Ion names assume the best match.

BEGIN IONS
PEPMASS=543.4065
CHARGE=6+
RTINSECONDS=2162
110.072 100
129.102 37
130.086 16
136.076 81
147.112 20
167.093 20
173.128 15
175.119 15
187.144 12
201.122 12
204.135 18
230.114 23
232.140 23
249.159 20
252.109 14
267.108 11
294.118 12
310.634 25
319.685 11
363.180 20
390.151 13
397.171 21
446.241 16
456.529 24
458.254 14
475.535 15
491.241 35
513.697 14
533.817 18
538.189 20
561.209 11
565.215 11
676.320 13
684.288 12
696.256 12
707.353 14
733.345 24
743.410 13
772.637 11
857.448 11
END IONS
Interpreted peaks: y1 +K = 147.112, y2 +G = 204.135, y3++ +E = 167.093, y11++ = 684.288, y11+++ = 456.529, y1-H2O = 129.102, y1-NH3 = 130.086, a2 = 187.144, DC(+57.02)RE internal = 561.209, immonium H = 110.072, immonium Y = 136.076
Peptide: LTNHSLYLYGH(+57.02)C(+57.02)AEGDC(+57.02)REDEHAHEGK (15%); else LTNH(+57.02)SLYLYGHC(+57.02)AEGDC(+57.02)REDEHAHEGK (15%); else anything else (70%)
Observed mass: 3254.395 Da

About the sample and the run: The protein sample was treated with trypsin for digestion. The measurements used Q Exactive HF as the mass spectrometer and HCD for fragmentation.